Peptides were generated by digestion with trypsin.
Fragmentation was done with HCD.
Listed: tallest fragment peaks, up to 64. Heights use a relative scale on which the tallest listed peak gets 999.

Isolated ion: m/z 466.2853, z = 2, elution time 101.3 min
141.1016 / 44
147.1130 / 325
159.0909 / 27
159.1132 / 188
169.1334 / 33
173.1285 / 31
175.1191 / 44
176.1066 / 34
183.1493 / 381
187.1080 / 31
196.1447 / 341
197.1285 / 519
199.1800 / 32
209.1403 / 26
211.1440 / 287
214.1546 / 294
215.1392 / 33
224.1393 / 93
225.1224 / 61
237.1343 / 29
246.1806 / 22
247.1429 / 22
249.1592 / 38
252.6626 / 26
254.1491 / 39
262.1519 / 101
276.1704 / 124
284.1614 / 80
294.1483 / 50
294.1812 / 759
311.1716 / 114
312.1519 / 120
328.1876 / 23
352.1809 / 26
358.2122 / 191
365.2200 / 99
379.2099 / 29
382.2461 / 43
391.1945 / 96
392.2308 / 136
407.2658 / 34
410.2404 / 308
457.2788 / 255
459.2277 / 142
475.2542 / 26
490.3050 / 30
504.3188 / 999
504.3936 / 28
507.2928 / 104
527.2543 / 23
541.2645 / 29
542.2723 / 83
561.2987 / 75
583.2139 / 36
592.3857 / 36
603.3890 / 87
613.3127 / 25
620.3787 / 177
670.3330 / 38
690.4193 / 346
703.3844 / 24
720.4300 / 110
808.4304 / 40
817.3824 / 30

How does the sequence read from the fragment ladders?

The precursor at m/z 466.2853, charge 2+, has a neutral mass of 930.556 Da.

Reading the y ions from the C-terminus, with water plus a proton (19.018) as the start:
y1 147.1130: +128.0952 = K
y2 294.1812: +147.0682 = F
y3 407.2658: +113.0846 = L/I
y4 504.3188: +97.0530 = P
y5 603.3890: +99.0702 = V
y6 690.4193: +87.0303 = S
Spacing between the final y ion and MH+: 241.14 = possibly L/I + Q (order not shown)

Result: [gap 241.14]SVPLFK, incomplete where a mass is shown. L stands for leucine or isoleucine, which have the same mass.

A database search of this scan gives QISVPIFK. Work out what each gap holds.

241.14 = QI (calculated 241.143)
The peptide's calculated mass is 930.554 Da.

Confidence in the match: very strong
Explained peaks: y1 = 147.11 | internal-SV-CO = 159.11 | internal-VP-CO = 169.13 | internal-PI-CO = 183.15 | internal-SV = 187.11 | internal-VP = 197.13 | internal-PI = 211.14 | a2 = 214.15 | b2-H2O = 224.14 | b2-NH3 = 225.12 | y4(2+) = 252.66 | y2-H2O = 276.17 | internal-SVP = 284.16 | y2 = 294.18 | b3-H2O = 311.17 | b3-NH3 = 312.15 | internal-PIF = 358.21 | y3 = 407.27 | b4-H2O = 410.24 | parent-H2O(2+) = 457.28 | y4 = 504.32 | b5-H2O = 507.29 | y5 = 603.39 | b6-H2O = 620.38 | y6 = 690.42